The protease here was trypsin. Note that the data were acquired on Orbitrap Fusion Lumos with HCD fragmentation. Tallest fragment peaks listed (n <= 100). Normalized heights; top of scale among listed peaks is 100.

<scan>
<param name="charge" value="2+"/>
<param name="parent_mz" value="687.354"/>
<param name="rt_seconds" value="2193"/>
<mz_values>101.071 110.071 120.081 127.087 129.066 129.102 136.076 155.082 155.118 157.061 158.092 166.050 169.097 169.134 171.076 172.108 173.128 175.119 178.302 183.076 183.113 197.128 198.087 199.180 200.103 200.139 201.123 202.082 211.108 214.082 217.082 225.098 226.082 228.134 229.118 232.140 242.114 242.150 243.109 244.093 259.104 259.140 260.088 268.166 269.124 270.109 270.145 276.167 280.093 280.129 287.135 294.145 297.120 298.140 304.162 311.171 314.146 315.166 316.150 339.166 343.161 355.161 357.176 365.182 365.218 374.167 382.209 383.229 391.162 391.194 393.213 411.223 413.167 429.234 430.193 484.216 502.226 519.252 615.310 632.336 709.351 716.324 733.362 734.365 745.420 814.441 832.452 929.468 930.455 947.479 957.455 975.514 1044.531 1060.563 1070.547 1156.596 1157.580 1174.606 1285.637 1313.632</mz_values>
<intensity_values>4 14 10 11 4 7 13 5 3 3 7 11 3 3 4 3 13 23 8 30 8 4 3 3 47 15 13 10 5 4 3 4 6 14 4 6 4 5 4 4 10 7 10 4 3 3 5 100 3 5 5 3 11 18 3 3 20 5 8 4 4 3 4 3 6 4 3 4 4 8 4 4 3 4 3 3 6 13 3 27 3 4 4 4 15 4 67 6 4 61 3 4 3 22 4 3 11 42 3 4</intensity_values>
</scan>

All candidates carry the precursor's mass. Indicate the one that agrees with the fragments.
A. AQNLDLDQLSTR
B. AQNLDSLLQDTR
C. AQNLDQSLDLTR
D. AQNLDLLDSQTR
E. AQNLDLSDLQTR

(B)

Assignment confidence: almost certain, 99%
Labelled peaks: y2 (276.167), y7 (832.452), y8 (947.479), b2 (200.103), y10 (1174.606), b2-NH3 (183.076), y5 (632.336), y1 (175.119), y9 (1060.563), b3 (314.146), int(LDS-H2O) (298.140), int(NL-CO) (200.139), y6 (745.420), int(NL) (228.134), int(SL-CO) (173.128), y4 (519.252), int(SL) (201.123), b3-NH3 (297.120), y10-NH3 (1157.580), y3 (391.194), int(LDS) (316.150), int(SL-H2O) (183.113), y2-NH3 (259.140), y1-NH3 (158.092), y4-NH3 (502.226), y8-H2O (929.468), int(LQ) (242.150), int(NLD) (343.161), int(QN) (243.109), y8-NH3 (930.455), int(QD) (244.093), immonium Q (101.071), y3-NH3 (374.167), int(LD) (229.118), int(LQD) (357.176), y7-H2O (814.441), int(LDSL) (429.234), int(DT) (217.082), a2 (172.108), int(NLDS) (430.193), y5-NH3 (615.310), y10-H2O (1156.596), y11-NH3 (1285.637)